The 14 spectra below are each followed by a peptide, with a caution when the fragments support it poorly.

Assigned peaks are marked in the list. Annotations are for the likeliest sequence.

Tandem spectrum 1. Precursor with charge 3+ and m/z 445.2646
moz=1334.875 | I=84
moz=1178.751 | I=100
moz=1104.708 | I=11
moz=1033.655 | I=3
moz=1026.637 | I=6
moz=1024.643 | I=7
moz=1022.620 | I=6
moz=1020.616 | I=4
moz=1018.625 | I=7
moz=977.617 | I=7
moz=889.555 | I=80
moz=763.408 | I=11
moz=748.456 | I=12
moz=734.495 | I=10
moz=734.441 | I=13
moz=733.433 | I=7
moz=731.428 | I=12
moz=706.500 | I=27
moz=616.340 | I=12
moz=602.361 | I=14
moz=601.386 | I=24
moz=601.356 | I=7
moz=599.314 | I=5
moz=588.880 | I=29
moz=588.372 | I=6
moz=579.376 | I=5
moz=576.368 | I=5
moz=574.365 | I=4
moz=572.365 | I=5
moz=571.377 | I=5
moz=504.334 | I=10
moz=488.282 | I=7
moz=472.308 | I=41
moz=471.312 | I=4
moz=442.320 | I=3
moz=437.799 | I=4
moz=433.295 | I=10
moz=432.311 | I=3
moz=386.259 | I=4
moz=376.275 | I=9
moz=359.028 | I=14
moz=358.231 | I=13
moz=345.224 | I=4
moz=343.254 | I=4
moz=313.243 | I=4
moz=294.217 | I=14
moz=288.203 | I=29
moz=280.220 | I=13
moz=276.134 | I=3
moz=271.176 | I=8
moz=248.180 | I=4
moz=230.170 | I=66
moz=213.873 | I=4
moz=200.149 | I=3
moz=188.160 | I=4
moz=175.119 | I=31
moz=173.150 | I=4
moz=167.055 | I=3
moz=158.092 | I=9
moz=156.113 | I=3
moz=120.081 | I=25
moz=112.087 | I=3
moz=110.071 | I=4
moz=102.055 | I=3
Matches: no reliable match

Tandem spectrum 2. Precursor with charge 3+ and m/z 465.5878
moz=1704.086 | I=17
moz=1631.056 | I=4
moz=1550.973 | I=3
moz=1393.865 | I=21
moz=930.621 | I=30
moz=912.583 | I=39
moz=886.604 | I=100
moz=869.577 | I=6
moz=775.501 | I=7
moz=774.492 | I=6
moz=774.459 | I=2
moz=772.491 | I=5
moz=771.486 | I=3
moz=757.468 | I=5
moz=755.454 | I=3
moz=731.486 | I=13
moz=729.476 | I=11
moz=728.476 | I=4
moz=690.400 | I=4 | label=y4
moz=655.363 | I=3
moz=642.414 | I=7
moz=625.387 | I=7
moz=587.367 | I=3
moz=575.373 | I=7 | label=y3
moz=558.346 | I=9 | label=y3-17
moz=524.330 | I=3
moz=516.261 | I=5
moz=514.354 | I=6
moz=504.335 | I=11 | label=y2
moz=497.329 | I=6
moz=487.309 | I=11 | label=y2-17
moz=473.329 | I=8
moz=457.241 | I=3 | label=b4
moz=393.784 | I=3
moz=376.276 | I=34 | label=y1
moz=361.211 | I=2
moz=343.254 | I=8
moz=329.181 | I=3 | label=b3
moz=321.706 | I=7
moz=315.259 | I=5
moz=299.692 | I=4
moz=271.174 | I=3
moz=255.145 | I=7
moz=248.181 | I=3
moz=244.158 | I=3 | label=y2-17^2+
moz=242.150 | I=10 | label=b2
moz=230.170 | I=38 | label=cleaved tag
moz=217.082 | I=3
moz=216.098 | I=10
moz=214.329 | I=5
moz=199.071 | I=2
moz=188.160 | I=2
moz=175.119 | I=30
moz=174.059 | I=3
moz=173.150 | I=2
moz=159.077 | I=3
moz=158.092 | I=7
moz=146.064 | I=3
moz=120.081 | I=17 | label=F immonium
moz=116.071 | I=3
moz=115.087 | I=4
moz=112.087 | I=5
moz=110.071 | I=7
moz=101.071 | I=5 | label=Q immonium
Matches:
- IQSQFTDAQK[+229.1629] [99%]

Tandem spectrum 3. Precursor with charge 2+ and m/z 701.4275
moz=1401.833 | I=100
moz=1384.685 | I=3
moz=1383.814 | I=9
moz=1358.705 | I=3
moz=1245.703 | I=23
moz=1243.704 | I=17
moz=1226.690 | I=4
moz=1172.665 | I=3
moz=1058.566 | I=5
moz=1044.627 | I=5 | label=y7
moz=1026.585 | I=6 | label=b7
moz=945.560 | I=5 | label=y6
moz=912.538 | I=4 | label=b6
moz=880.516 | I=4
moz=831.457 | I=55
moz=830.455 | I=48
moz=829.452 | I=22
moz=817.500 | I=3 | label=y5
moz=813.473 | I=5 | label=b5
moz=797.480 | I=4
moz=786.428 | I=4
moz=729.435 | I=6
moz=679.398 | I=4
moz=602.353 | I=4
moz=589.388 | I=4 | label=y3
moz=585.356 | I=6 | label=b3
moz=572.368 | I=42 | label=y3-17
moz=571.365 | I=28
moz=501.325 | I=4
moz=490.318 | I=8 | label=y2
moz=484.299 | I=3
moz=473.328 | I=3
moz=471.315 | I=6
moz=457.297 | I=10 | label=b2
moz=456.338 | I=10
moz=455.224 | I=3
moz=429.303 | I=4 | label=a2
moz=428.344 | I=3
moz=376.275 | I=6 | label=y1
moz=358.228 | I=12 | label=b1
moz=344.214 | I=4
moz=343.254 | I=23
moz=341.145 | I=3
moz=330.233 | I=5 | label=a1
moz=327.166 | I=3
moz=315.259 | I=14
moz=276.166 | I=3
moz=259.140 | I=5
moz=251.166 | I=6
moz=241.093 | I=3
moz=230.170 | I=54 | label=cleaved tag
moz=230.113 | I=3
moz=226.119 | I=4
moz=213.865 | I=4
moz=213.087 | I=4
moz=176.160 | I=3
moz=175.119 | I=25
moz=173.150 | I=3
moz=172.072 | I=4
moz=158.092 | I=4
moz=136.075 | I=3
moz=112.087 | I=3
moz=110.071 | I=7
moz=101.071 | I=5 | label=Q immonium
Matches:
- [+229.1629]-QVQN[+0.9840]LVNK[+229.1629] [95%]

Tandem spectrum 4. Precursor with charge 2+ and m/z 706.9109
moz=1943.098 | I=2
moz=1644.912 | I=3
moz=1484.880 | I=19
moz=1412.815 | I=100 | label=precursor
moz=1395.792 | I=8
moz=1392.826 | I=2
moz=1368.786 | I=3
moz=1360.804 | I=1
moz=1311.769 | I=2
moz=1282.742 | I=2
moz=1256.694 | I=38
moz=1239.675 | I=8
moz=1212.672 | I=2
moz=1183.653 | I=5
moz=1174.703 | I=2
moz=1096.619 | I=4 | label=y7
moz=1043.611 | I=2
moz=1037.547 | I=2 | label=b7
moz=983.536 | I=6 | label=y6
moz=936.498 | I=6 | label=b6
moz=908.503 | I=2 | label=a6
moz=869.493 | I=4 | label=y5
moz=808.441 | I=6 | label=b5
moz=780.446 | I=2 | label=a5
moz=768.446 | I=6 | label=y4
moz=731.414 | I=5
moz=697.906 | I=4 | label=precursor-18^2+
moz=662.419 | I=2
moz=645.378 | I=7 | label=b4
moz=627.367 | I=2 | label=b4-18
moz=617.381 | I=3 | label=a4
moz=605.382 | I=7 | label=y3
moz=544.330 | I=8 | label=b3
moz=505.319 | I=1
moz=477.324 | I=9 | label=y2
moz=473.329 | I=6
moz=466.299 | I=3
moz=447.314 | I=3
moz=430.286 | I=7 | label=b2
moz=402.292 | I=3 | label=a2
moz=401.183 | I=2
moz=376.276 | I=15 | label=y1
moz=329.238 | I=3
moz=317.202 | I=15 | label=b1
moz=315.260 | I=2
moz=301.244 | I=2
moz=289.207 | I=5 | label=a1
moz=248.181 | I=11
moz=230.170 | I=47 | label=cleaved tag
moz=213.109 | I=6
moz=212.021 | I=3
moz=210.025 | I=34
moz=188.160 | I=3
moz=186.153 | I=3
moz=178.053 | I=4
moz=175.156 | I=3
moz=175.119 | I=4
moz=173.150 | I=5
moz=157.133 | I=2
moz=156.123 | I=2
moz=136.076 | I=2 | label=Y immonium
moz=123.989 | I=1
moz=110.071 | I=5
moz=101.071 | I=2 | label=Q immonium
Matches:
- [+229.1629]-SLNTYQTK[+229.1629] [99%]

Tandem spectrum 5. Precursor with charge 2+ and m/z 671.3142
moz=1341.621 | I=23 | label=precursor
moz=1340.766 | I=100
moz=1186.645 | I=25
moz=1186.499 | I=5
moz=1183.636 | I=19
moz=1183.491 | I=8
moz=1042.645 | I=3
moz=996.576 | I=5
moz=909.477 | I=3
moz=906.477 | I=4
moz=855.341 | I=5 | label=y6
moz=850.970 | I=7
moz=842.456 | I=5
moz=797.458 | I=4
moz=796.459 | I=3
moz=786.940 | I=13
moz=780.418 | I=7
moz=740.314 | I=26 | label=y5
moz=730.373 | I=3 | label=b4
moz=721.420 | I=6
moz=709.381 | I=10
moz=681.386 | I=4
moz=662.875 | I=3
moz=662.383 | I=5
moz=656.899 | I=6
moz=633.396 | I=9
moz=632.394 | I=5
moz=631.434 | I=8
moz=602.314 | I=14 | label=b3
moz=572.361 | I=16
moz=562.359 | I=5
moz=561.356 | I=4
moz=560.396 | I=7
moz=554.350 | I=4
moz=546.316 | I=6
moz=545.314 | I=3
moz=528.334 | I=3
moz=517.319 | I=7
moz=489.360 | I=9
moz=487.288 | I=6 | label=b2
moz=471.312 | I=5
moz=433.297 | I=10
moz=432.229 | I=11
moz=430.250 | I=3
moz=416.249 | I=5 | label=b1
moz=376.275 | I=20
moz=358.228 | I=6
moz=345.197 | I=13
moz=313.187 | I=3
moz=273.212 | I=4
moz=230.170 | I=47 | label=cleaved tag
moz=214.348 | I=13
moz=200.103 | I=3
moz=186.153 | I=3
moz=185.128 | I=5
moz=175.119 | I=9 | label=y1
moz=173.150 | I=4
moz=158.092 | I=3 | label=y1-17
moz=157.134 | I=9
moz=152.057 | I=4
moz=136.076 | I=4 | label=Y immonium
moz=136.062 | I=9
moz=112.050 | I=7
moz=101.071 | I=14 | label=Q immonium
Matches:
- [+229.1629]-WAN[+0.9840]QC[+57.0215]NYR [70%]

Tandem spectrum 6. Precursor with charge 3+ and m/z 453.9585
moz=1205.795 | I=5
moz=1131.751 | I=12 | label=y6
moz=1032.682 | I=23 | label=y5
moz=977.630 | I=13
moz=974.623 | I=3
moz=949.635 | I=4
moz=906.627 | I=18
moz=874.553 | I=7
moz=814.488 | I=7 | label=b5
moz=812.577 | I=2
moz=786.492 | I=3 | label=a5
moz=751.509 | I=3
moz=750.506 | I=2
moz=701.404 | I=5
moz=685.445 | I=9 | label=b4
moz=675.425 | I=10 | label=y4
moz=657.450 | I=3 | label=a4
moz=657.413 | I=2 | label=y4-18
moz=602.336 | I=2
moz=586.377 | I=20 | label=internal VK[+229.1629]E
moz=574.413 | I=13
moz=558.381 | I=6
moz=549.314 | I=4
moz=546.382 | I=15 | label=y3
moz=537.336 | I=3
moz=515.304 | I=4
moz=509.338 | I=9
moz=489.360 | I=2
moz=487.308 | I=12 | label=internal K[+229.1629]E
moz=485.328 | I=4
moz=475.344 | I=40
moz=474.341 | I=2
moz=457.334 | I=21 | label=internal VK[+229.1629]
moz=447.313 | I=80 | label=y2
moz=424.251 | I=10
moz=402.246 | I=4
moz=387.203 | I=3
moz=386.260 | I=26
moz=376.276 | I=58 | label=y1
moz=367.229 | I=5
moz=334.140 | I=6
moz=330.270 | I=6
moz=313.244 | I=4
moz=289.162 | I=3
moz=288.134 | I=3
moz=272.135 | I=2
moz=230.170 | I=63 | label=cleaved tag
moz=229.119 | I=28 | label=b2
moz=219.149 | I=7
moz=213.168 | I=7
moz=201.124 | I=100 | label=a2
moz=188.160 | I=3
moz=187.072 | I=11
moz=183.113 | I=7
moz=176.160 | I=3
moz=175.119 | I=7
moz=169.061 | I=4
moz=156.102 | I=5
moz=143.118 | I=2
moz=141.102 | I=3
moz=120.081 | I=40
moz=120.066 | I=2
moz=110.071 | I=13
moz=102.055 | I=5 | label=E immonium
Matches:
- DIVK[+229.1629]EVAK[+229.1629] [99%]

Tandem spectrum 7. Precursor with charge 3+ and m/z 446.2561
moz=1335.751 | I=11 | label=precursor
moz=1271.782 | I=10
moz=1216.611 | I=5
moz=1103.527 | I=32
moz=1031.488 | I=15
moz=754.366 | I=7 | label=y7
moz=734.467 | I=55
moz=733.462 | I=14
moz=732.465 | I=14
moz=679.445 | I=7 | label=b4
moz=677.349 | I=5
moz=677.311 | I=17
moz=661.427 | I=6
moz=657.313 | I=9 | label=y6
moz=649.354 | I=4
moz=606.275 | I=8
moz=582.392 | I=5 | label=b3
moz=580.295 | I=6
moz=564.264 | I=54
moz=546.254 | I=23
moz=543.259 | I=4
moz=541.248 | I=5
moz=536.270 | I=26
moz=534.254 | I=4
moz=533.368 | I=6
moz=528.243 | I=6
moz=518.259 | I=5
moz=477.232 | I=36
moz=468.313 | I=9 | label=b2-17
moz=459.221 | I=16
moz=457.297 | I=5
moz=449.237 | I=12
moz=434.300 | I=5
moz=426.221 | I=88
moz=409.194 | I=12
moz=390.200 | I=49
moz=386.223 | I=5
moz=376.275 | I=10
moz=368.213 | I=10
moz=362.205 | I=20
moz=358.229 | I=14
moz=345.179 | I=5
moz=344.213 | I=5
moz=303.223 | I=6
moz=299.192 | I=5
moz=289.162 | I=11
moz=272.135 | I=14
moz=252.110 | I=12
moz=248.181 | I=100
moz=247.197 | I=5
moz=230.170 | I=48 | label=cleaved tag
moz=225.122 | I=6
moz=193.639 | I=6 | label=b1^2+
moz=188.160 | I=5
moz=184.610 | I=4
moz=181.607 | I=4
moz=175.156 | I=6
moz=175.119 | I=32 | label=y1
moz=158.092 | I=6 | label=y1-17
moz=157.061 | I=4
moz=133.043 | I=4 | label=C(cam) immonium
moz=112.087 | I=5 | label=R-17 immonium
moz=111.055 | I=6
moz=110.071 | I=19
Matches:
- [+229.1629]-RVPPPC[+57.0215]APGR picked at isotope +1 [70%]

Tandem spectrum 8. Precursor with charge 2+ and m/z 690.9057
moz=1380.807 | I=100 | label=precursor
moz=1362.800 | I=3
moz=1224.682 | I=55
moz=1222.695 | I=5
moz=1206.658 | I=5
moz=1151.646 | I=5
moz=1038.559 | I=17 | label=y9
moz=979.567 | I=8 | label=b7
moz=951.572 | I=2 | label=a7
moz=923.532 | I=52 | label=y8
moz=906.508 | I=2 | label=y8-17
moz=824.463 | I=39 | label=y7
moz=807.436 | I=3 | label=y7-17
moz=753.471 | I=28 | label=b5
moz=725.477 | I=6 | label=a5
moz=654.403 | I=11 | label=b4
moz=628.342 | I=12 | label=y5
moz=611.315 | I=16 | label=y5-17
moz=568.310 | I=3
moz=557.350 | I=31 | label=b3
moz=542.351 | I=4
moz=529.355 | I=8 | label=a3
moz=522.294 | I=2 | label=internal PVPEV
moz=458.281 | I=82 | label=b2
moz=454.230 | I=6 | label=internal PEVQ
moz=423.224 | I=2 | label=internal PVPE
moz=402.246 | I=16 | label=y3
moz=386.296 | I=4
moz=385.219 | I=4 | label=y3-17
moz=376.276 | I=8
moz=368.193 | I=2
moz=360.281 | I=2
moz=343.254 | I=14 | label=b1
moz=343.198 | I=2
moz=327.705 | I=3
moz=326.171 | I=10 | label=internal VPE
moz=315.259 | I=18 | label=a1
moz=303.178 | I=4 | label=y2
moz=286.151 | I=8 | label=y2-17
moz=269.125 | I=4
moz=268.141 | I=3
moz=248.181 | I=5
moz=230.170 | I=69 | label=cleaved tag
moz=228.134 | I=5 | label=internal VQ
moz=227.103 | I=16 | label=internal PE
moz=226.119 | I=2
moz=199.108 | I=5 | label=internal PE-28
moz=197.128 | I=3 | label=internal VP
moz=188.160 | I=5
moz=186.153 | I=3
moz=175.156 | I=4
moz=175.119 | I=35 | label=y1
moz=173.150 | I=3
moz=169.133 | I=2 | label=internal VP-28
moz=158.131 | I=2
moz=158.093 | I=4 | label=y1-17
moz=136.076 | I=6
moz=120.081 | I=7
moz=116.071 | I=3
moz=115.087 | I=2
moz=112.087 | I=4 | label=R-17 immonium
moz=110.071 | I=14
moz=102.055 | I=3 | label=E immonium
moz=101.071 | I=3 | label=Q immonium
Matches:
- [+229.1629]-IDVPVPEVQR [99%]

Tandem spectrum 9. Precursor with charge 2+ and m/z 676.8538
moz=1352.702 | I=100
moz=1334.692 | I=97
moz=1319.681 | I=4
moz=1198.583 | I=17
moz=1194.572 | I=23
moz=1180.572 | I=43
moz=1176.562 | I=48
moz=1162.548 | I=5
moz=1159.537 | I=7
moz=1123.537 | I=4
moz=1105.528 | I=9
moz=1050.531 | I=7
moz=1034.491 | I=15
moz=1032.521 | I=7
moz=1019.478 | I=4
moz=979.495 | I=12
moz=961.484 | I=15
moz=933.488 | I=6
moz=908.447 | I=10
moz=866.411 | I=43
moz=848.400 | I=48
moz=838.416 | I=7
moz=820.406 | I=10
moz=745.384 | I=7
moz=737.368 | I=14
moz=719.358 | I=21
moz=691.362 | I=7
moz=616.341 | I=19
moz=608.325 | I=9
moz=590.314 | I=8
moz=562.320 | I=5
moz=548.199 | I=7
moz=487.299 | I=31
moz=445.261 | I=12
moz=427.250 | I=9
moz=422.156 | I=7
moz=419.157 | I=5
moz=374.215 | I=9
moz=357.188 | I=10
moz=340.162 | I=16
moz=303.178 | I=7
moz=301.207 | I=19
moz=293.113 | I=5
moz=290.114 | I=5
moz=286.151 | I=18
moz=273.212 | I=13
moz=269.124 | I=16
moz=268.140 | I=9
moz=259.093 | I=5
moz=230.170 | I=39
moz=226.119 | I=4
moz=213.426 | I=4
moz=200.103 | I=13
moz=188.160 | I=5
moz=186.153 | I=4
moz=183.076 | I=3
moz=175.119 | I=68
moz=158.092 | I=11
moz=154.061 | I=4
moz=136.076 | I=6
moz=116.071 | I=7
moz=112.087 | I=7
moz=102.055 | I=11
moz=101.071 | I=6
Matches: unidentified

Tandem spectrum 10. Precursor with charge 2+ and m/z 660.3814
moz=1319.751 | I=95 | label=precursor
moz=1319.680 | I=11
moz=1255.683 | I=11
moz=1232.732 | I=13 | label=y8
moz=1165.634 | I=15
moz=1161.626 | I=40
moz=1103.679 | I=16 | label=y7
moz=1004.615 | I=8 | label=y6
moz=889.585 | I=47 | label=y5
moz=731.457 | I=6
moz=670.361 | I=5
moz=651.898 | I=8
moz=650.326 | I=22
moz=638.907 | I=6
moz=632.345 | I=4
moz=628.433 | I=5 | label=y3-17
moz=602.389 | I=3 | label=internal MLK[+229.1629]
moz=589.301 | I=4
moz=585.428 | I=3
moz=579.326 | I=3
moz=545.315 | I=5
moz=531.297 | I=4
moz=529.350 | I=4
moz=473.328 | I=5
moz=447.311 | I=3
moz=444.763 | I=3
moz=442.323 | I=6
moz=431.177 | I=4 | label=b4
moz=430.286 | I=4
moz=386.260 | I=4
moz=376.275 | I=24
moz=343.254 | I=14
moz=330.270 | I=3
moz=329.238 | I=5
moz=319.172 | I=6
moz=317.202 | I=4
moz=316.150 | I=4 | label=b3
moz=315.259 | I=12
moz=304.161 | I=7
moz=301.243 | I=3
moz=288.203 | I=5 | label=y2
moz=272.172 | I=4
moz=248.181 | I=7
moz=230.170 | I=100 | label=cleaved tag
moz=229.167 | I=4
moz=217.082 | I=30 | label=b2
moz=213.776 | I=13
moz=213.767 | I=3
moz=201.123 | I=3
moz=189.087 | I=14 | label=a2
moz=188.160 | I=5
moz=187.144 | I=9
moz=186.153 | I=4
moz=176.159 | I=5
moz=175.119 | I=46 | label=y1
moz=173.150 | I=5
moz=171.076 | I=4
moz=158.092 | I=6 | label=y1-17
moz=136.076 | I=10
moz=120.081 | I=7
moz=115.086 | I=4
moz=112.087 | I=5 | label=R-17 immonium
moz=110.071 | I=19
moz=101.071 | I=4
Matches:
- SEVDMLK[+229.1629]IR [99%]

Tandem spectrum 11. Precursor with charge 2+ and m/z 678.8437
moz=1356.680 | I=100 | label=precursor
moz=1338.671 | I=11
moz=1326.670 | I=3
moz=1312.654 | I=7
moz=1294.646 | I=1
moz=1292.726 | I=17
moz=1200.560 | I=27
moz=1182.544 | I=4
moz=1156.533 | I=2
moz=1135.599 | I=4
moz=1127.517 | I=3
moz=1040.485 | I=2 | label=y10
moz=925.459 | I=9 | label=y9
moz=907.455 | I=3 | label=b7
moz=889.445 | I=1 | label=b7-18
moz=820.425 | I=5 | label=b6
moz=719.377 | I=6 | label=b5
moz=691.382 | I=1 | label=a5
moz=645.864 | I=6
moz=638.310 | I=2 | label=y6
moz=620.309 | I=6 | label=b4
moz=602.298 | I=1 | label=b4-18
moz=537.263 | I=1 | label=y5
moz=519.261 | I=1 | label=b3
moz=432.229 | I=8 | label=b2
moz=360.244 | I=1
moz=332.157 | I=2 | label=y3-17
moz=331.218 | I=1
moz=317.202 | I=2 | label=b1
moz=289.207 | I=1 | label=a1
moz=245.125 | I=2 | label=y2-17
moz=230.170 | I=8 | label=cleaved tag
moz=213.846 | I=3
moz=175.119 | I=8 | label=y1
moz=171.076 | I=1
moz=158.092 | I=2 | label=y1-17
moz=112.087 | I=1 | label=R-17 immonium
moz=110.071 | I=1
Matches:
- [+229.1629]-SDSTVTSTSSR [99%]

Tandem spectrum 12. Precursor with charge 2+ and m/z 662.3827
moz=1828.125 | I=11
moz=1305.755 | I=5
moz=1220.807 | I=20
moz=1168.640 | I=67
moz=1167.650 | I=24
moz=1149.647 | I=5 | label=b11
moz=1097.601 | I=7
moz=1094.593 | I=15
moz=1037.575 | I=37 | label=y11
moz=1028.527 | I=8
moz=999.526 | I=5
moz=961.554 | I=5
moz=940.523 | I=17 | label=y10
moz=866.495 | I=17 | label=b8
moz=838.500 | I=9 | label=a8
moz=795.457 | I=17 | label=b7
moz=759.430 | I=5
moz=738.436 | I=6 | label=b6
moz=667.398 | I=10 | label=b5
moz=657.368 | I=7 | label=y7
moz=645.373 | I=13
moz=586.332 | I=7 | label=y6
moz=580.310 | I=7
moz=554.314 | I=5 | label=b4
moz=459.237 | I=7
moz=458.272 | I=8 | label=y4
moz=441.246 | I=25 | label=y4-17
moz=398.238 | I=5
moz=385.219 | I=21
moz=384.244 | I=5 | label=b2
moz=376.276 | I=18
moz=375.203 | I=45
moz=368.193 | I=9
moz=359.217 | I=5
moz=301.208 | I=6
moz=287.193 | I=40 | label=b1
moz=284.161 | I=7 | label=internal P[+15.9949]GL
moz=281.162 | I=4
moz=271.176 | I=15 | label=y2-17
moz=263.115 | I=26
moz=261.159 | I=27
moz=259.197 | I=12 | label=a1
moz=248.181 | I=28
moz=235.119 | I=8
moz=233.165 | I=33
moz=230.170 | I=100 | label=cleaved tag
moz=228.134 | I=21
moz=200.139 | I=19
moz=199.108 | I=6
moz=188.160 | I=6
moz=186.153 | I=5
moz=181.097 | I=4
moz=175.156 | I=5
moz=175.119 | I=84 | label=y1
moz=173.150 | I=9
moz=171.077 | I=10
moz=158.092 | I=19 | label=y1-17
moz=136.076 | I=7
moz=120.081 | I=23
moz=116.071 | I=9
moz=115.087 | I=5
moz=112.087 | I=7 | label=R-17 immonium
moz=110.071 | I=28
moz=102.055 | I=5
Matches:
- [+229.1629]-GPP[+15.9949]GLAGAP[+15.9949]GLR [75%]

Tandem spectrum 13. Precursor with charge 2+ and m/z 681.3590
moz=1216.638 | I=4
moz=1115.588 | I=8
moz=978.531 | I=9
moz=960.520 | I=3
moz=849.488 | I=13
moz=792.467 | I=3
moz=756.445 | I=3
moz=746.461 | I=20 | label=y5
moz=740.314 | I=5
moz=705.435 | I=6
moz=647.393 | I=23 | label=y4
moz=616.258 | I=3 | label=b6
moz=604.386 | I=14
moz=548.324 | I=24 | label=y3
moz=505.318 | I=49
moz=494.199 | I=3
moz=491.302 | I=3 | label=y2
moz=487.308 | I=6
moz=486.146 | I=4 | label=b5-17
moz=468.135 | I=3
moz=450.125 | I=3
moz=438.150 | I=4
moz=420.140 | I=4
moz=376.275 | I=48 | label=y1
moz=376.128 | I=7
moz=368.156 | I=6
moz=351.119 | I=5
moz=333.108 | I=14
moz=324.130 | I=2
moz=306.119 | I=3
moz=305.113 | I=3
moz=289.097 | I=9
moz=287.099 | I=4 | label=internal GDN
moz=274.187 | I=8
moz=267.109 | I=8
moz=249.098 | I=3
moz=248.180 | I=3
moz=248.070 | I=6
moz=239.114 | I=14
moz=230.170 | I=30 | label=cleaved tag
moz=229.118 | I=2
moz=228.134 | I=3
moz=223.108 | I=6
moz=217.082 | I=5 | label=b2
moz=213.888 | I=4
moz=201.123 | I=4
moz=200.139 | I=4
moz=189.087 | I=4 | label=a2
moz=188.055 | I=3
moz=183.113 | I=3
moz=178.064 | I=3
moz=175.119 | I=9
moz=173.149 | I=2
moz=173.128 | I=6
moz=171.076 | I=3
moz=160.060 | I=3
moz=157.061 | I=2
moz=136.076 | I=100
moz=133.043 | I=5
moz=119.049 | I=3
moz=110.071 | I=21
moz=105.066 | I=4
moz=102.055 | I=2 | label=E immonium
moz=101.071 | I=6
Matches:
- SEGDNIVVGDK[+229.1629] [99%]

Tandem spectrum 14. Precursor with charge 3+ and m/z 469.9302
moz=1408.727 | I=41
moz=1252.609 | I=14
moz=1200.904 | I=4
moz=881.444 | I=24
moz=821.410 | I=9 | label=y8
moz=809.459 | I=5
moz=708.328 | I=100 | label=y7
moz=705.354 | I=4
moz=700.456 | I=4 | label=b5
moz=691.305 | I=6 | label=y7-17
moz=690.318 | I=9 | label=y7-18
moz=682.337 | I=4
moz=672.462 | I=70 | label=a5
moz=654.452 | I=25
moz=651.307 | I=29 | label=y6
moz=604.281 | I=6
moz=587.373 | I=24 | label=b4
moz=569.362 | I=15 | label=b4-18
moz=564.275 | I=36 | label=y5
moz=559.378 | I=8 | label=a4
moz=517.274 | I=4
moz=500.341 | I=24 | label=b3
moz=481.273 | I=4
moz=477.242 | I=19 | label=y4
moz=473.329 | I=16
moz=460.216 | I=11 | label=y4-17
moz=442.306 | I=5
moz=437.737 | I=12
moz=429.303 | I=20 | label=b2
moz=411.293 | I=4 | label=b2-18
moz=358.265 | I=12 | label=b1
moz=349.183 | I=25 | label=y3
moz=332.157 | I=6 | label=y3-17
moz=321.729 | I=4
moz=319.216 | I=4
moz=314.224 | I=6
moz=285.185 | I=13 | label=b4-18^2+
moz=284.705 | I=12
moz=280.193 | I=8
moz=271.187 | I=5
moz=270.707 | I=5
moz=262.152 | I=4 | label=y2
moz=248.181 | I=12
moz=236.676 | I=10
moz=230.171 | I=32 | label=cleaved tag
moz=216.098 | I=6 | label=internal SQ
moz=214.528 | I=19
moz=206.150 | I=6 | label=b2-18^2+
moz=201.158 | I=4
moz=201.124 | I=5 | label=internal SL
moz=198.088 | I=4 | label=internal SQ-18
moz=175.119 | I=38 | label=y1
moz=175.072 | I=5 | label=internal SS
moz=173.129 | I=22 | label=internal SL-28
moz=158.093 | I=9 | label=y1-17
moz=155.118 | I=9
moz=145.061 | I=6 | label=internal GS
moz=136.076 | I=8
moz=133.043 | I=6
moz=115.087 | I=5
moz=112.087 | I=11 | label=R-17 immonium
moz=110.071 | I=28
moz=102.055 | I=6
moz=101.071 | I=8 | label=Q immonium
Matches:
- [+229.1629]-KAASLGSSQSSR [60%]
- K[+229.1629]AASLGSSQSSR [35%]
Too few site-determining ions to place the modification firmly.

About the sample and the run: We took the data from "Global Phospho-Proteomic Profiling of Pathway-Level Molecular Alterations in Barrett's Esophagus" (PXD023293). The analysed material came from Homo sapiens. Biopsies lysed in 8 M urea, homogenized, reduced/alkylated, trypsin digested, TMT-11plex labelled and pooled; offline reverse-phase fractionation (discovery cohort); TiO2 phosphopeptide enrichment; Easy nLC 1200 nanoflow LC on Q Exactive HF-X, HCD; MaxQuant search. Digestion of the proteins employed trypsin. Mass spectrometer used: Q Exactive HF-X. The software merged each recognised isotope cluster into one peak at charge 1.